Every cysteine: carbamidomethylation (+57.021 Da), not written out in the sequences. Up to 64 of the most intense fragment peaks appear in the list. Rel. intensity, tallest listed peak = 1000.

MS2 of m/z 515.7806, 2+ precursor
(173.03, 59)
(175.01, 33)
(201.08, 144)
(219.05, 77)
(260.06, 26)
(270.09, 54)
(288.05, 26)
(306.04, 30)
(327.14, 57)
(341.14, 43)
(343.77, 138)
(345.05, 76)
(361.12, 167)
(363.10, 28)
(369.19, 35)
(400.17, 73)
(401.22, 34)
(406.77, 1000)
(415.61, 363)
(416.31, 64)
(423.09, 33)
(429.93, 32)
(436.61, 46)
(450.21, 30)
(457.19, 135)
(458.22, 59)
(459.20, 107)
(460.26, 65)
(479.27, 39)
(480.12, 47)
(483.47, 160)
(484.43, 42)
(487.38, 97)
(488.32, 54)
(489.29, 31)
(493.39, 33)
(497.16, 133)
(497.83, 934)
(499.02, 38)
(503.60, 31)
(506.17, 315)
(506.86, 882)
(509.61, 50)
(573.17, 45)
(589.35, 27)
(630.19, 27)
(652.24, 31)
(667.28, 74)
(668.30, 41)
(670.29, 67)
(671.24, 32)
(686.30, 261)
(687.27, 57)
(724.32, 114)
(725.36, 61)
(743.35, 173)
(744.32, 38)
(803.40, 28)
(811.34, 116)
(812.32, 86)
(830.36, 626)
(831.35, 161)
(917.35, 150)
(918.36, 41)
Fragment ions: y8-H2O++ (406.77), prec-H2O++ (506.86), y8 (830.36), y8++ (415.61), y6 (686.30), y7 (743.35), y3 (361.12), y8 isotope (831.35), y9 (917.35), b2 (201.08), y6++ (343.77), y9++ (459.20), b4 (345.05), b7 (670.29), y4 (460.26), a2 (173.03), b4-H2O (327.14), y6 isotope (687.27), b3-H2O (270.09), y9 isotope (918.36), y7 isotope (744.32), y1 (175.01), b7 isotope (671.24), b7-H2O (652.24), y5 (589.35), b3 (288.05), a3 (260.06)
Peptide matches:
* ISSGPEVSVR (0.99)
Modified residues: none | Monoisotopic mass: 1029.5455 Da | Intensity explained: 59% | Bonds covered: 8 of 9 | Precursor neutral mass: 1029.547 Da | Termini: one end was not made by the enzyme

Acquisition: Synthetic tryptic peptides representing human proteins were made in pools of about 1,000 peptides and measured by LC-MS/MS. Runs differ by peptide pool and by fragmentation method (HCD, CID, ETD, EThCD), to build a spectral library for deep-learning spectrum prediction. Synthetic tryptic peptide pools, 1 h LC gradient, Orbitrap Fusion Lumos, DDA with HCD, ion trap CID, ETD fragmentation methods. Sample details: run type: standard; material: synthetic tryptic peptide pool. The peptide ions were fragmented by CID. Fragment tolerance: 0.5 m/z. These are synthetic peptides, not a digest.